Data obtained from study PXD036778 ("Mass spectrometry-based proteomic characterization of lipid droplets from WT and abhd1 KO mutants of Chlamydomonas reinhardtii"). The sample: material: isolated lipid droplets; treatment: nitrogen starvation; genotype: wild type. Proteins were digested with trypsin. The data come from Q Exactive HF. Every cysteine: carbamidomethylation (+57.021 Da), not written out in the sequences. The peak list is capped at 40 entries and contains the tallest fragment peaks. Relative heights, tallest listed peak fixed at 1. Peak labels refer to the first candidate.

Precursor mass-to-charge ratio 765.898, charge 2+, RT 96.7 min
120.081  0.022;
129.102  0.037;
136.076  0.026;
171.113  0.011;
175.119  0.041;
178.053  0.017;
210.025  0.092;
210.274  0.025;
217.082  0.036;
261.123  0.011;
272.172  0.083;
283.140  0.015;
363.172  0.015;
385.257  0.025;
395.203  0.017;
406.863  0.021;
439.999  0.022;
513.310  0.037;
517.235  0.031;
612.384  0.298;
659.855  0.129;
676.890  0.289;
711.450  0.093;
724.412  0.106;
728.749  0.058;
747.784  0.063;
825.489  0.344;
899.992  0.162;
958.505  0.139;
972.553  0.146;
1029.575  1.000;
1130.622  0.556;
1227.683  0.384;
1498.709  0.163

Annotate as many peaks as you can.
m/z 175.12: y1 +R
m/z 272.17: y2 +P
m/z 385.26: y3 +I
m/z 513.31: y4 +Q
m/z 612.38: y5 +V
m/z 711.45: y6 +V
m/z 825.49: y7 +N
m/z 972.55: y8 +F
m/z 1029.58: y9 +G
m/z 1130.62: y10 +T
m/z 1227.68: y11 +P
m/z 217.08: b2 +TD
m/z 120.08: imm(F)

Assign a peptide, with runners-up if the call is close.
1) TDSPTGFNVVQIPR (prob. 99%)

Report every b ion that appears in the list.
b2.

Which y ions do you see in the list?
y1, y2, y3, y4, y5, y6, y7, y8, y9, y10 and y11.

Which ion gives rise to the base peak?
That's y9 at m/z 1029.575, in other words the last 9 residues (GFNVVQIPR), charge 1+.

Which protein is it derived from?
UDP-N-acetylglucosamine transferase subunit ALG14 (CHLRE_16g669950v5, A8JB53), residues 98 to 111.